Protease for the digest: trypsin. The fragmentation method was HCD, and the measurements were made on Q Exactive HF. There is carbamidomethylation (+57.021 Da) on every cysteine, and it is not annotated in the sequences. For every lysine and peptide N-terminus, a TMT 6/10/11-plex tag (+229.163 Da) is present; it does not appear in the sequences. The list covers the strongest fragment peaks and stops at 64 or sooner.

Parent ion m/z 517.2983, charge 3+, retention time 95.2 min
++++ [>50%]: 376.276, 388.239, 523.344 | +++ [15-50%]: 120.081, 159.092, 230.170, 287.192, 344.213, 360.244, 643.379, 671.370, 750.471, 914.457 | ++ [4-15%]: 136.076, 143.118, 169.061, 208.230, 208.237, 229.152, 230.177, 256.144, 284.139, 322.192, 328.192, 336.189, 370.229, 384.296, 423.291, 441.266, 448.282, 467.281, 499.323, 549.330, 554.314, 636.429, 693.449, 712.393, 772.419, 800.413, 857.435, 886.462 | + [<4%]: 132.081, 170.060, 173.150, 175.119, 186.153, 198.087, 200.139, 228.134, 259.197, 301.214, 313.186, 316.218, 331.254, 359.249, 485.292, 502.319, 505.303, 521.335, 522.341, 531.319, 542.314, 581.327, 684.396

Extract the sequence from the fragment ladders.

The precursor at m/z 517.2983, charge 3+, has a neutral mass of 1548.873 Da.

Starting from water plus a proton (19.018), the y series reads from the C-terminus:
y1 376.276: +357.258 = K(+229.16)
y2 523.344: +147.068 = F
y3 636.429: +113.085 = L/I
y4 693.449: +57.020 = G
y5 750.471: +57.022 = G
Final y -> MH+: 799.41 = an unresolved gap

b ions in order from the N-terminus, measured from a proton (1.007):
b1 287.192: +286.185 = G with the terminal +229.16
b2 388.239: +101.047 = T
b3 485.292: +97.053 = P
b4 671.370: +186.078 = W
b5 800.413: +129.043 = E
b6 857.435: +57.022 = G
b7 914.457: +57.022 = G
Step from the final b ion to the whole peptide (MH+ - H2O): 617.41 = an unresolved gap

The matched sequence, GTPWEGGLFK, has a theoretical mass of 1548.871 Da. The masses do not tell L from I, so that choice is not read from the ladders.

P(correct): 99%
Peaks accounted for:
  523.34 y2
  388.24 b2
  376.28 y1
  120.08 immonium F
  230.17 intact tag
  360.24 a2
  914.46 b7
  643.38 a4
  671.37 b4
  750.47 y5
  159.09 immonium W
  287.19 b1
  800.41 b5
  857.44 b6
  370.23 b2-H2O
  886.46 a7
  284.14 internal PW
  693.45 y4
  467.28 b3-H2O
  636.43 y3
  772.42 a5
  256.14 internal PW-CO
  228.13 internal GGL
  259.20 a1
  485.29 b3
  359.25 y1-NH3